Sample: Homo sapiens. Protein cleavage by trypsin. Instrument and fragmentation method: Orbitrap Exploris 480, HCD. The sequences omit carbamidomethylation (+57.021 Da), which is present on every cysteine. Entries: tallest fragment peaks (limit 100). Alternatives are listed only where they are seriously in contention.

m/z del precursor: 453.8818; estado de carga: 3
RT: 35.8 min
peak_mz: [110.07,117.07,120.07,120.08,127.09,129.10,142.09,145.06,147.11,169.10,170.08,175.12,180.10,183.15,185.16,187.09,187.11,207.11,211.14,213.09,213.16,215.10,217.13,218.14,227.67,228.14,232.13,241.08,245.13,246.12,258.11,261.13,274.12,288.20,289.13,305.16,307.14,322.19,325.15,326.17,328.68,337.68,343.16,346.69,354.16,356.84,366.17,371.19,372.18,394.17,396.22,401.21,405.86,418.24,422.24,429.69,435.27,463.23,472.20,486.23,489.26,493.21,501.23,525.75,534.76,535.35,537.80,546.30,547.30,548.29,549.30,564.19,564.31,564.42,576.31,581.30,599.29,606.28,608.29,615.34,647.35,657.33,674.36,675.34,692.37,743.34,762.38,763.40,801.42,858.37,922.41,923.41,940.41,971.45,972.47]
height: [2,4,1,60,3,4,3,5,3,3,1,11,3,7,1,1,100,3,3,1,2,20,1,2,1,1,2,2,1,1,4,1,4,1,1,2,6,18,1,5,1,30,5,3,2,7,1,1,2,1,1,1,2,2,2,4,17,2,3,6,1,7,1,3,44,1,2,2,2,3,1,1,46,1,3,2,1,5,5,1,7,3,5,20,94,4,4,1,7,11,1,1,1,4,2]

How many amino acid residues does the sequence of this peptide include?
Residue count: 12.

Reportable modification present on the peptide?
No, none.

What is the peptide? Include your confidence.
GSFPLDHLGECK
Match confidence: 0.99
Close rivals: n/a

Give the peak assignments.
120.08 Imm-F | 534.76 y9^2+ | 858.37 y7 | 356.84 y9^3+ | 493.21 y4 | 486.23 y8^2+ | 307.14 y2 | 606.28 y5 | 145.06 b2 | 326.17 internal-PLD | 608.29 y10^2+ | 274.12 b3-18 | 117.07 a2 | 971.45 y8 | 429.69 y7^2+ | 129.10 y1-18 | 743.34 y6 | 147.11 y1 | 525.75 y9-18^2+ | 576.31 internal-PLDHL | 463.23 internal-PLDH | 110.07 Imm-H | 405.86 y10^3+ | 372.18 y6^2+ | 366.17 internal-LDH | 289.13 y2-18